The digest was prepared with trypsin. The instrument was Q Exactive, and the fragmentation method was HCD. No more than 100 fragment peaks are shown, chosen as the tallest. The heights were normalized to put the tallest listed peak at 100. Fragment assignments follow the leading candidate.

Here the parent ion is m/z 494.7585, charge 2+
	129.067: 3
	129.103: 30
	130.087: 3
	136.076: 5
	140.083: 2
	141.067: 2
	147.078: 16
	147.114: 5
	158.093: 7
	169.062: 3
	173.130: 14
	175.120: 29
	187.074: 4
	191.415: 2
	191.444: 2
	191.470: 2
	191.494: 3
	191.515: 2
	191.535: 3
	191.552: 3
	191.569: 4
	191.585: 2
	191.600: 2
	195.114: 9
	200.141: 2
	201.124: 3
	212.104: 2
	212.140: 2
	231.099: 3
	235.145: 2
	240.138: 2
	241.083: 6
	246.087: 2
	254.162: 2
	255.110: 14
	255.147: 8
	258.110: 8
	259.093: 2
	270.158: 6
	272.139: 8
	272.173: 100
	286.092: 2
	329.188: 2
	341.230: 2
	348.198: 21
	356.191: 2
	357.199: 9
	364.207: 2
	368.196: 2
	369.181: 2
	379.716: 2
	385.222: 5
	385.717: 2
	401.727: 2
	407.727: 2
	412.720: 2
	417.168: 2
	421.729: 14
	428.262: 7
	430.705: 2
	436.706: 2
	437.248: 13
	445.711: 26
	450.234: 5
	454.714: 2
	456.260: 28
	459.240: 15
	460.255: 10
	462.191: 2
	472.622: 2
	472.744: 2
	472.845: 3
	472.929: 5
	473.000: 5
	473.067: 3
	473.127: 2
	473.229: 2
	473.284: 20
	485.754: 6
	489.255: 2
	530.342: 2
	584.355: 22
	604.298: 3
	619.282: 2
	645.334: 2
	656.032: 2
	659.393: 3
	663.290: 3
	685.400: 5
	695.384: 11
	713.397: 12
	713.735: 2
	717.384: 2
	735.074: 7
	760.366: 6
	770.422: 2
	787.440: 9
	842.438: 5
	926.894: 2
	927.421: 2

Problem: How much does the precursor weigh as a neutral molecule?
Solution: 987.502 Da = 2 × (m/z − 1.00728).

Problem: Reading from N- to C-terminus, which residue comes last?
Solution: It is alanine (A).

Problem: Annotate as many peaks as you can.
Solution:
129.067,y2-18
147.078,y2
255.110,b2-17
258.110,y3-18
272.139,b2
341.230,int(RIA)
348.198,b6-18^2
357.199,b6^2
368.196,b3-17
385.222,b3
412.720,b7-18^2
421.729,b7^2
428.262,a4
437.248,y8^2
450.234,b8^2
456.260,b4
485.754,prec-18^2
584.355,b5
604.298,y6
685.400,a6
695.384,b6-18
713.397,b6
717.384,y7
842.438,b7

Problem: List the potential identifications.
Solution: DRIAKEEGA
Estimated confidence: very strong, 99%